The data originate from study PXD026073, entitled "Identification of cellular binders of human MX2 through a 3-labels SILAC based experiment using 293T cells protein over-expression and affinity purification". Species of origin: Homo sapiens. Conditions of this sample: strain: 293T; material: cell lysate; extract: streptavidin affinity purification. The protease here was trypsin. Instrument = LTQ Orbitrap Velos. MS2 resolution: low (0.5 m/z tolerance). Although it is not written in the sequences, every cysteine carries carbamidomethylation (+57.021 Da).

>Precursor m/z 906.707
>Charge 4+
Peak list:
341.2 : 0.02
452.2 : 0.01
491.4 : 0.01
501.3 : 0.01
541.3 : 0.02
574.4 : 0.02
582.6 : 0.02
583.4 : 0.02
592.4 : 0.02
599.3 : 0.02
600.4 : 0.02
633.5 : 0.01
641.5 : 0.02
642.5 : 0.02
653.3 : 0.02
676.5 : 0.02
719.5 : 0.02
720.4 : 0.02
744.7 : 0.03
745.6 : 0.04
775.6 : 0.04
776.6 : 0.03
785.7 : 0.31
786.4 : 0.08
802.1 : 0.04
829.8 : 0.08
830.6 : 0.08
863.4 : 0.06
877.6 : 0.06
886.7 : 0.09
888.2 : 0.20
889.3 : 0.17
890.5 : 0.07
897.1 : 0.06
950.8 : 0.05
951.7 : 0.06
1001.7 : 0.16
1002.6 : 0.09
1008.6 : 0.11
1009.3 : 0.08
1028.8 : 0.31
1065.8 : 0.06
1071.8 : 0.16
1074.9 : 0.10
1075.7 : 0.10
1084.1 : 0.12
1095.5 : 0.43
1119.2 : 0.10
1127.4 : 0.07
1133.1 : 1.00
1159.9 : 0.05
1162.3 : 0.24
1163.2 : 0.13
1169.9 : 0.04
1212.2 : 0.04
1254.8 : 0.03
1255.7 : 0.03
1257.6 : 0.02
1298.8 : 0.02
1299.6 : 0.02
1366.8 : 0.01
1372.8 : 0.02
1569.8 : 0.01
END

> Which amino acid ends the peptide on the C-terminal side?
R, that is, arginine.

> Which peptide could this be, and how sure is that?
- LNSHFPSNESSVSSFTEIGIHLNAYFLETSK[Label:13C(6)]R[Label:13C(6)], 0.99

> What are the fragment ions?
599.3  b5
745.6  y6
1008.6  b9-H2O
1009.3  y27³⁺ or b9-NH3
1074.9  b29³⁺
1095.5  b10-H2O
1133.1  y30³⁺
1299.6  b12

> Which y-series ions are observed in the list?
y6 and y30.

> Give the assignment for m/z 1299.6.
What appears at m/z 1299.6 is b12, namely the first 12 residues (LNSHFPSNESSV), charge 1+.

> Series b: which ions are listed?
b5, b12 and b29.